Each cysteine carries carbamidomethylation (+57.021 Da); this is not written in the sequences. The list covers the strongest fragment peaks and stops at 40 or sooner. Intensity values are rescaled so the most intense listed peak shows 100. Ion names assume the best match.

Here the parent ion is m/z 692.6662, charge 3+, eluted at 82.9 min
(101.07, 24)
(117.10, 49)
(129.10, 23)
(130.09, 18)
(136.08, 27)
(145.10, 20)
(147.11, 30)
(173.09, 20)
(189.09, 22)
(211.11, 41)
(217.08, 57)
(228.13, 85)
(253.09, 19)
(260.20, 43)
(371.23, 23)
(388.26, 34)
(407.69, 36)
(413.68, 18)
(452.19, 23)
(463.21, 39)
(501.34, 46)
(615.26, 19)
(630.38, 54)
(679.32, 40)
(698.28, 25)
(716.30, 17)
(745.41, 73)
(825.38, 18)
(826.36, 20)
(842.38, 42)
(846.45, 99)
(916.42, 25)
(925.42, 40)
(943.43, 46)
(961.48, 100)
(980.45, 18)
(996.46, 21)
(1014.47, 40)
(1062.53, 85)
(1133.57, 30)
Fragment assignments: 101.07 = Imm-Q, 129.10 = y1-H2O, 130.09 = y1-NH3, 136.08 = Imm-Y, 145.10 = internal TA-CO, 147.11 = y1, 173.09 = internal TA, 189.09 = internal TD-CO, 211.11 = b2-NH3, 217.08 = internal TD, 228.13 = b2, 253.09 = internal HD, 260.20 = y2, 371.23 = y3-NH3, 388.26 = y3, 452.19 = internal AQHD, 463.21 = b8-H2O^2+, 501.34 = y4, 630.38 = y5, 679.32 = b6, 745.41 = y6, 825.38 = y14^2+, 842.38 = b7, 846.45 = y7, 916.42 = y16-NH3^2+, 925.42 = b8-H2O, 943.43 = b8, 961.48 = y8, 980.45 = y17-NH3^2+, 996.46 = b9-H2O, 1014.47 = b9, 1062.53 = y9, 1133.57 = y10
Possible identities:
1) VQAQHDYTATDTDELQLK	secure, 99%
Modified residues: none
Elemental formula: C88H138N24O34
Theoretical neutral mass: 2074.9807 Da
Mass error: -1.9 ppm
Explained intensity: 88%
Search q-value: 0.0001
Protein match: Myc box-dependent-interacting protein 1 (BIN1, O00499)
Organism: Homo sapiens
Neutral mass: 2074.977 Da

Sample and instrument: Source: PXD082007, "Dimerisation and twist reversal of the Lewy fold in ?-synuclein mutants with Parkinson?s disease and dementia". The origin of the sample is Homo sapiens. Experimental condition: material: brain; extract: sarkosyl-insoluble fraction; method: label-free LC-MS/MS, Q Exactive Plus. Cleaved with trypsin. Fragmentation: HCD.